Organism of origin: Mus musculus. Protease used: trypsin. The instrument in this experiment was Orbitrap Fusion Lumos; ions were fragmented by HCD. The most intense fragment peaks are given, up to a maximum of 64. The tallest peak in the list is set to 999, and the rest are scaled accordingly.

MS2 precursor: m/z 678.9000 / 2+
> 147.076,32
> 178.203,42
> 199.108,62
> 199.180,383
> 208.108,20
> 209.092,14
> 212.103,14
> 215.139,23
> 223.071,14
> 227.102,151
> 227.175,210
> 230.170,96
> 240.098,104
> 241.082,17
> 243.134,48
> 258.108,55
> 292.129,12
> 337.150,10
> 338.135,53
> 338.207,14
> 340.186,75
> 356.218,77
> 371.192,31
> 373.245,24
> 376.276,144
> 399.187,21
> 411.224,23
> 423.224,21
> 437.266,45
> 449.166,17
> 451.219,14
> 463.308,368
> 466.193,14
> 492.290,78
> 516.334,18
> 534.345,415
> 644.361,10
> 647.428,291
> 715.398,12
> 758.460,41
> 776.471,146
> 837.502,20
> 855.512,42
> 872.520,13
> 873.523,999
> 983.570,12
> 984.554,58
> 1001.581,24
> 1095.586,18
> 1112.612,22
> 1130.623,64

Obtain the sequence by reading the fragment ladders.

The neutral mass is 1355.785 Da for the 2+ precursor at m/z 678.9000.

y-ion series, C-terminus onward, starting at 19.018 (water plus a proton):
y1 376.276: +357.258 = K(+229.16)
y2 463.308: +87.032 = S
y3 534.345: +71.037 = A
y4 647.428: +113.083 = L/I
y5 776.471: +129.043 = E
y6 873.523: +97.052 = P
y7 1001.581: +128.058 = Q
y8 1130.623: +129.042 = E
The whole peptide (MH+) lies 226.17 above the last y ion, matching possibly L/I + L/I

b ladder (N-terminus first), start = proton (1.007):
b2 227.175: +226.168 = possibly L/I + L/I
b3 356.218: +129.043 = E

Combined: (226.168 Da)EQPELASK(tmt). These steps give only the mass of each gap. L stands for leucine or isoleucine, which have the same mass.

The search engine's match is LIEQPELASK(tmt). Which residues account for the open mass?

- LI: calculated 226.168, observed 226.168
Whole peptide: calculated 1355.786 Da, measured 1355.785.

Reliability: almost certain
Explained peaks: 199.108 PE-CO internal, 199.180 a2+, 209.092 PE-H2O internal, 215.139 IE-CO internal, 227.102 PE internal, 227.175 b2+, 230.170 whole tag, 240.098 EQ-H2O internal, 243.134 IE internal, 258.108 EQ internal, 338.207 b3-H2O+, 340.186 PEL internal, 356.218 b3+, 371.192 IEQ internal, 376.276 y1+, 411.224 PELA internal, 437.266 y6++, 463.308 y2+, 492.290 y7-H2O++, 516.334 y3-H2O+, 534.345 y3+, 647.428 y4+, 758.460 y5-H2O+, 776.471 y5+, 855.512 y6-H2O+, 873.523 y6+, 983.570 y7-H2O+, 984.554 y7-NH3+, 1001.581 y7+, 1112.612 y8-H2O+, 1130.623 y8+